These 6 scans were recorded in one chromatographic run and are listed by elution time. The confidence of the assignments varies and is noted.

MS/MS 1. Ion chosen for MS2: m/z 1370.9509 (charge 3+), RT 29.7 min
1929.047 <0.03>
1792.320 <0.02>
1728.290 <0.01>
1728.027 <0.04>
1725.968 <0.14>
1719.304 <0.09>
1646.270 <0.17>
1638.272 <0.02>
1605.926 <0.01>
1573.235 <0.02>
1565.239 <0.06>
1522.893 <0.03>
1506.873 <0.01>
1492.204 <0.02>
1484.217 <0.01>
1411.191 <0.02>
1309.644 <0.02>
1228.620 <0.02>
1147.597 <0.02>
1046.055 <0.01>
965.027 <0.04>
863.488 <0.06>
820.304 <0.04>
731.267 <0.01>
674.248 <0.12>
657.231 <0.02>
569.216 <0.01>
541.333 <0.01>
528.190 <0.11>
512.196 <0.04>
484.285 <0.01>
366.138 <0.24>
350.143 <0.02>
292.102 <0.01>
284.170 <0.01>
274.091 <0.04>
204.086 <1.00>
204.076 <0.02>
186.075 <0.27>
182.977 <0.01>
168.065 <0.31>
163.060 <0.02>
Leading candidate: VVTVAALGTN[Glycan:HexNAc5Hex7Fuc1NeuAc1]ISIHK selected as M+1 0.90
Matched intensity: 75%
Peak assignments: 284.170 y2 | 484.285 y4 | 541.333 b6 | 168.065 oxonium HexNAc-2H2O | 186.075 oxonium HexNAc-H2O | 204.086 oxonium HexNAc | 274.091 oxonium NeuAc-H2O | 292.102 oxonium NeuAc | 366.138 oxonium HexHexNAc | 512.196 oxonium HexHexNAcFuc | 528.190 oxonium Hex2HexNAc | 657.231 oxonium HexHexNAcNeuAc | 863.488 Y1^2 | 965.027 Y2^2 | 1046.055 Y3^2 | 1522.893 Y0 | 1725.968 Y1 | 1929.047 Y2

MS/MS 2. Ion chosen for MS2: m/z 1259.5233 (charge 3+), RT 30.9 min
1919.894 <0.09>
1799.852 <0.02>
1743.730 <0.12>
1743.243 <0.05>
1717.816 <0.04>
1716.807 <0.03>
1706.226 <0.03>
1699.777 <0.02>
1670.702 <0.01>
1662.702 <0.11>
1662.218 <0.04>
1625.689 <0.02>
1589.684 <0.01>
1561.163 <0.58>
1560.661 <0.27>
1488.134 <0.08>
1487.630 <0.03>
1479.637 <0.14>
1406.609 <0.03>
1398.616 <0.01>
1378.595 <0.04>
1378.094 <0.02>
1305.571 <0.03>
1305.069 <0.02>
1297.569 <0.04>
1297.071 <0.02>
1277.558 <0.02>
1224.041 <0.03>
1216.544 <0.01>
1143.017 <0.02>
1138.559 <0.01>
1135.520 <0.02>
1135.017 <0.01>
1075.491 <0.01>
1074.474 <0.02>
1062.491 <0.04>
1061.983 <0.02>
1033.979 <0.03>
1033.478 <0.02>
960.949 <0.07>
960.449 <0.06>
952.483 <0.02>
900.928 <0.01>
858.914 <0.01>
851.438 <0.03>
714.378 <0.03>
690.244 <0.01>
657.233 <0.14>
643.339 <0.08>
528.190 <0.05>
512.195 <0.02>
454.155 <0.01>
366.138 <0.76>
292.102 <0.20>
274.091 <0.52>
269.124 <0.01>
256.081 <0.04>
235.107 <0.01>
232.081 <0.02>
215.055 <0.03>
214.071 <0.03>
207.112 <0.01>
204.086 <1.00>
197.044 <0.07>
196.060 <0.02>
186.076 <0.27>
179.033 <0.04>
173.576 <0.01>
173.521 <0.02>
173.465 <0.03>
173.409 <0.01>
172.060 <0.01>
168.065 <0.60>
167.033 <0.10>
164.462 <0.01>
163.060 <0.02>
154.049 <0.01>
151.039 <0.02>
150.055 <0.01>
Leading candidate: SFMVN[Glycan:HexNAc4Hex5Fuc1NeuAc1]WTHAPGNVEK 0.90
Matched intensity: 65%
Peak assignments: 643.339 y6 | 714.378 y7 | 851.438 y8 | 952.483 y9 | 1138.559 y10 | 235.107 b2 | 1074.474 b9 | 207.112 a2 | 168.065 oxonium HexNAc-2H2O | 186.076 oxonium HexNAc-H2O | 204.086 oxonium HexNAc | 274.091 oxonium NeuAc-H2O | 292.102 oxonium NeuAc | 366.138 oxonium HexHexNAc | 512.195 oxonium HexHexNAcFuc | 528.190 oxonium Hex2HexNAc | 657.233 oxonium HexHexNAcNeuAc | 858.914 Y0^2 | 960.449 Y1^2 | 1033.478 Y1+Fuc^2 | 1061.983 Y2^2 | 1135.017 Y2+Fuc^2 | 1143.017 Y3^2 | 1224.041 Y4^2 | 1305.069 Y5^2 | 1716.807 Y0 | 1919.894 Y1 | 269.124 internal PGN | 960.949 Y1^2 isotope | 1033.979 Y1+Fuc^2 isotope | 1062.491 Y2^2 isotope | 1135.520 Y2+Fuc^2 isotope | 1305.571 Y5^2 isotope | 1717.816 Y0 isotope

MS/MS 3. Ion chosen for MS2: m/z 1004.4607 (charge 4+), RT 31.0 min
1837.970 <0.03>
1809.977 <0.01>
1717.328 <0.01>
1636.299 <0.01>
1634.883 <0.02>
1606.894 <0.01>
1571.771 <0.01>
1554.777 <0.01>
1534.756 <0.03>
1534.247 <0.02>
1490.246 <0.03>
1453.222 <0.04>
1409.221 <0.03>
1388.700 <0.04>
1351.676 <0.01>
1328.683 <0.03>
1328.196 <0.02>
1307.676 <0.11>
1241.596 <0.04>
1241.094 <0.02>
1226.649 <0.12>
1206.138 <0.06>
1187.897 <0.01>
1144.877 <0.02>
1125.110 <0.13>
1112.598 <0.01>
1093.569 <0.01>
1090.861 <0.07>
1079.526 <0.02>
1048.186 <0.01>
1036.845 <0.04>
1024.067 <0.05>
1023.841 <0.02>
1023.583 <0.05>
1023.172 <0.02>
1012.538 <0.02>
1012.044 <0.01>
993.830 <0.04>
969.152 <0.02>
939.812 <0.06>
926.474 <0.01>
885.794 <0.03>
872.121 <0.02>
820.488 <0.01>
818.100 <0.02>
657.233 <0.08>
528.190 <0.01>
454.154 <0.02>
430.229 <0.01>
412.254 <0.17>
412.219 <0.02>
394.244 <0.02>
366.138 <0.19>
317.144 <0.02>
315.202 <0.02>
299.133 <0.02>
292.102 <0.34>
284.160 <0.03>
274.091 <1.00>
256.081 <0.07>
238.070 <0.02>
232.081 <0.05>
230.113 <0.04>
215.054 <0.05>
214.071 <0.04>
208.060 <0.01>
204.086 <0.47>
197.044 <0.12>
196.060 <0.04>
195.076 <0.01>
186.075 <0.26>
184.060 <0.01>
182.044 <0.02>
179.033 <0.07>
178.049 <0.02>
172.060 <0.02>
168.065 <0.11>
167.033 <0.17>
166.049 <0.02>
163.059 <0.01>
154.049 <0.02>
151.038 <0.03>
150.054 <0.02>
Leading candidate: not identified

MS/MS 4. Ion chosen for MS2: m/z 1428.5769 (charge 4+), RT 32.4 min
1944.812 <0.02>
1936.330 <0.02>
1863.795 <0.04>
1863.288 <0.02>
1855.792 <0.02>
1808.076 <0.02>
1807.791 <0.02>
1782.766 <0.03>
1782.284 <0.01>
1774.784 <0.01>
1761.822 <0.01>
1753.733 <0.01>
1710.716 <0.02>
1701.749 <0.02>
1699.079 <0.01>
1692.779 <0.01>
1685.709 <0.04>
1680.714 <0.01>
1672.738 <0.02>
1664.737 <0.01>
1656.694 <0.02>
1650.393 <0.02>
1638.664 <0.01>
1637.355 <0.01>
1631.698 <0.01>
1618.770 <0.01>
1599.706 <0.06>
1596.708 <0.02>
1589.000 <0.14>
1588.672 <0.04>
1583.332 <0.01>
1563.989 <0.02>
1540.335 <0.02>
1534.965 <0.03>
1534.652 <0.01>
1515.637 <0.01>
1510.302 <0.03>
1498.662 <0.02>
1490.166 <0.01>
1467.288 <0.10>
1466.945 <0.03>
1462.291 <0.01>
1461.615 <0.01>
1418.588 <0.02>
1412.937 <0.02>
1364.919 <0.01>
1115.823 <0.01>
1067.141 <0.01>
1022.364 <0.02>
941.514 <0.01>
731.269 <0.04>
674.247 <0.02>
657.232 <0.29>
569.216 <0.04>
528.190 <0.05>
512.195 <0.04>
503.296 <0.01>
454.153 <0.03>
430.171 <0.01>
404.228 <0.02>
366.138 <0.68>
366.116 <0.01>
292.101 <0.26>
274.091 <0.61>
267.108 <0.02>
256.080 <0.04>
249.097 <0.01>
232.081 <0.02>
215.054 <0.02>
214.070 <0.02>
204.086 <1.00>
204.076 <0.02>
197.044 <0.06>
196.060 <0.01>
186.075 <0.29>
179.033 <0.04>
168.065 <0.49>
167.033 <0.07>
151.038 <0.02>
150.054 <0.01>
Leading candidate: EHYN[Glycan:HexNAc5Hex6Fuc1NeuAc2]LSAATC[Carbamidomethyl]SPGQMC[Carbamidomethyl]GHYTQVVWAK 0.90
Matched intensity: 73%
Peak assignments: 404.228 y3 | 503.296 y4 | 1761.822 y15 | 267.108 b2 | 430.171 b3 | 249.097 b2-H2O | 168.065 oxonium HexNAc-2H2O | 186.075 oxonium HexNAc-H2O | 204.086 oxonium HexNAc | 274.091 oxonium NeuAc-H2O | 292.101 oxonium NeuAc | 366.138 oxonium HexHexNAc | 512.195 oxonium HexHexNAcFuc | 528.190 oxonium Hex2HexNAc | 657.232 oxonium HexHexNAcNeuAc | 1599.706 Y1^2 | 1672.738 Y1+Fuc^2 | 1863.288 Y4^2 | 1863.795 Y4^2 isotope

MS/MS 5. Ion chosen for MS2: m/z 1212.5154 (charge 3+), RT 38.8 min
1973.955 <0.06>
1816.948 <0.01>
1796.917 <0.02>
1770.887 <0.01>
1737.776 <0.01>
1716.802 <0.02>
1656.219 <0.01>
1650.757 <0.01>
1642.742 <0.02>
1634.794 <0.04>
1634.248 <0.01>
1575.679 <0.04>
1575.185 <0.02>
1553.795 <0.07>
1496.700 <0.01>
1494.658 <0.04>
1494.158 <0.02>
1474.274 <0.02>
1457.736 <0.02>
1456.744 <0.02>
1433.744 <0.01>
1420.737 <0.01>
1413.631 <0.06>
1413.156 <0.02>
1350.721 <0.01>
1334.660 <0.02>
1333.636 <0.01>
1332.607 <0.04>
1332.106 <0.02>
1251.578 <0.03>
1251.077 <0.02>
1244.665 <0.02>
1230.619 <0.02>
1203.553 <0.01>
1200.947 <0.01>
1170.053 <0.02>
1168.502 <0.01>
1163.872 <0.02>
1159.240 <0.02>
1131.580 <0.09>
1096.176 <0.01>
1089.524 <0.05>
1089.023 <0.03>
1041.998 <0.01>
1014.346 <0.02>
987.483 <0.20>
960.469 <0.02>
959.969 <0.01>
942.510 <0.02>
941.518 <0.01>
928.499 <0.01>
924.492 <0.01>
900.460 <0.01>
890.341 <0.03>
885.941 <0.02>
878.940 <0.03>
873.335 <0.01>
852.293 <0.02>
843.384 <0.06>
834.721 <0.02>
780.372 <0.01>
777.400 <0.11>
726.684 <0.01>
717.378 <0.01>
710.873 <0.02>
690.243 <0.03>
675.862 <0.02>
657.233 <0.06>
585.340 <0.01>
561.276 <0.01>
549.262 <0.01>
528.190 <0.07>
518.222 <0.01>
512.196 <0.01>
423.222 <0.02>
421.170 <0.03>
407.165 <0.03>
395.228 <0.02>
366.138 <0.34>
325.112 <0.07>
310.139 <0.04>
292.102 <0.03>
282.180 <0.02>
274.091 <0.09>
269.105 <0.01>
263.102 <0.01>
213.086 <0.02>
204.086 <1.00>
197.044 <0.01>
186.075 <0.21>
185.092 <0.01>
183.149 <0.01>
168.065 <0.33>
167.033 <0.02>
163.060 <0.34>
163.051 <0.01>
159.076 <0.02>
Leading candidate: SAFDPPDIPVC[Carbamidomethyl]LLGNR carrying about 1865 Da of N-glycan of unsettled composition 0.90
Peak assignments: 928.499 y8 | 1350.721 y12 | 675.862 y12^2 | 159.076 b2 | 421.170 b4 | 518.222 b5 | 843.384 b8 | 168.065 oxonium HexNAc-2H2O | 186.075 oxonium HexNAc-H2O | 204.086 oxonium HexNAc | 366.138 oxonium HexHexNAc | 528.190 oxonium Hex2HexNAc | 780.372 Y3^3 | 885.941 Y0^2 | 987.483 Y1^2 | 1089.023 Y2^2 | 1170.053 Y3^2 | 1251.077 Y4^2 | 1332.106 Y5^2 | 1770.887 Y0 | 1973.955 Y1 | 185.092 internal DP-CO | 213.086 internal DP | 263.102 internal FD | 310.139 internal DPP | 423.222 internal PPDI | 1089.524 Y2^2 isotope | 1251.578 Y4^2 isotope | 1332.607 Y5^2 isotope

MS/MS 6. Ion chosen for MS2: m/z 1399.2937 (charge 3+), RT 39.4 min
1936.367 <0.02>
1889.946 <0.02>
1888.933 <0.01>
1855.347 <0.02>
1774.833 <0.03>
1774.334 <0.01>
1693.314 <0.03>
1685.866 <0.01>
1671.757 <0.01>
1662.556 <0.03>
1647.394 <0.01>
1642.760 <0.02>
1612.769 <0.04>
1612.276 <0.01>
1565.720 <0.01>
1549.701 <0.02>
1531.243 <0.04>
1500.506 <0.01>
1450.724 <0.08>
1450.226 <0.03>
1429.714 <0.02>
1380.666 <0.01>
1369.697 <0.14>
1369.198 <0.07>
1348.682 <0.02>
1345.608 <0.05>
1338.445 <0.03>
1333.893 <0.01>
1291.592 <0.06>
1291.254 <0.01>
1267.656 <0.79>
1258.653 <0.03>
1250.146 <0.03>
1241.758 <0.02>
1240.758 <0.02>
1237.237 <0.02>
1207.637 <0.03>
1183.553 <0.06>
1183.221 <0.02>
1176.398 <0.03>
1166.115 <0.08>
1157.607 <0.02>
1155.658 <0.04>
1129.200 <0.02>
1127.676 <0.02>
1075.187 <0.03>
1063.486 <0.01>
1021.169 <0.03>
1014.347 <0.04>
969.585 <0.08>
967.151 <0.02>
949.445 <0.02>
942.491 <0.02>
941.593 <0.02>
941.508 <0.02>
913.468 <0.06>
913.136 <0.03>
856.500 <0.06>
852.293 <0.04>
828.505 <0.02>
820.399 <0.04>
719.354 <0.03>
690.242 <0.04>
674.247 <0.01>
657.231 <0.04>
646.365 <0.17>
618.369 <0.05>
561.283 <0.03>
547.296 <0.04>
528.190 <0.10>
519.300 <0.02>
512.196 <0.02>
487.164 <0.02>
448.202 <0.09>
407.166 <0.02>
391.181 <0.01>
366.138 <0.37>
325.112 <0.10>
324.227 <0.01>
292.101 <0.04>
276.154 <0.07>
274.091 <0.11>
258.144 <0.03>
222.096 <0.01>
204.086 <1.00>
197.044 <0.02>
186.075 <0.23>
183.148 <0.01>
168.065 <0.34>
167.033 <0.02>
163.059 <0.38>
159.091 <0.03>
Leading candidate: RNYIVPILWLNETGTIGDEK plus an N-glycan near 1865 Da; its composition is open 0.90
Peak assignments: 276.154 y2 | 391.181 y3 | 448.202 y4 | 561.283 y5 | 719.354 y7 | 820.399 y8 | 949.445 y9 | 1063.486 y10 | 1685.866 y15 | 547.296 b4 | 646.365 b5 | 856.500 b7 | 969.585 b8 | 1155.658 b9 | 258.144 y2-H2O | 519.300 a4 | 618.369 a5 | 828.505 a7 | 941.593 a8 | 168.065 oxonium HexNAc-2H2O | 186.075 oxonium HexNAc-H2O | 204.086 oxonium HexNAc | 366.138 oxonium HexHexNAc | 528.190 oxonium Hex2HexNAc | 913.136 Y2^3 | 967.151 Y3^3 | 1021.169 Y4^3 | 1075.187 Y5^3 | 1166.115 Y0^2 | 1267.656 Y1^2 | 1369.198 Y2^2 | 1450.226 Y3^2 | 1531.243 Y4^2 | 1612.276 Y5^2 | 324.227 internal PIL | 159.091 W immonium | 913.468 Y2^3 isotope | 1369.697 Y2^2 isotope | 1450.724 Y3^2 isotope | 1612.769 Y5^2 isotope

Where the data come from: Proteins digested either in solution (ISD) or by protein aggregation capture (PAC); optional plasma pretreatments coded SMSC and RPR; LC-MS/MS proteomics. Proteins were subjected to digestion with trypsin. The data were collected using HCD fragmentation.